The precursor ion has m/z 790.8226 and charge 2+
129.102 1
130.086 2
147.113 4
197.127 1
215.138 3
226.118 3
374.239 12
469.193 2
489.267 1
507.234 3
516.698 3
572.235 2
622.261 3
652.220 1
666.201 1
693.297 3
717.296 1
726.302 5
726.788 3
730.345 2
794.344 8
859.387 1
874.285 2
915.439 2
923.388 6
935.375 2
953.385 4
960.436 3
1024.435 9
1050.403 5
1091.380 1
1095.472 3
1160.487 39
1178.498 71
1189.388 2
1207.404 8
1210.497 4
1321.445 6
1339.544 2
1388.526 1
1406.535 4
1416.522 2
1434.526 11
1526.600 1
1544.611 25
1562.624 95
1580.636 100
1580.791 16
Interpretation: EASDPQPEEADGGLK with a calcium ion in place of two protons (+37.947 Da); the site is not settled
Reliability: tentative
Assignments:
129.102,y1-H2O
130.086,y1-NH3
147.113,y1
374.239,y4
489.267,y5
666.201,b6
717.296,y14-H2O^2
726.302,y14^2
874.285,b8-H2O
915.439,y9
1189.388,b11-H2O
1207.404,b11
1321.445,b13
1406.535,a14
1416.522,b14-H2O
1434.526,b14
1580.636,p

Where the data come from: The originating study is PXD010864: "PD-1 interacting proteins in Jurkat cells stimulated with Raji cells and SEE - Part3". The sample derives from Homo sapiens. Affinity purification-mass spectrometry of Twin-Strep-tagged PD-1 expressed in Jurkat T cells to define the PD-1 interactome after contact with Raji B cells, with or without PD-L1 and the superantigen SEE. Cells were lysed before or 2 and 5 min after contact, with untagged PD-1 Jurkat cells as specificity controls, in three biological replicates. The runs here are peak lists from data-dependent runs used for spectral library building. Experimental condition: strain: Jurkat T cells with Raji B cells; material: cell lysate; extract: Strep-Tactin affinity purification of PD-1 complexes. Protein digestion was performed with trypsin. MS/MS acquired on Orbitrap Fusion Lumos. Fragment peaks have been charge-reduced to 1+ wherever their charge could be determined.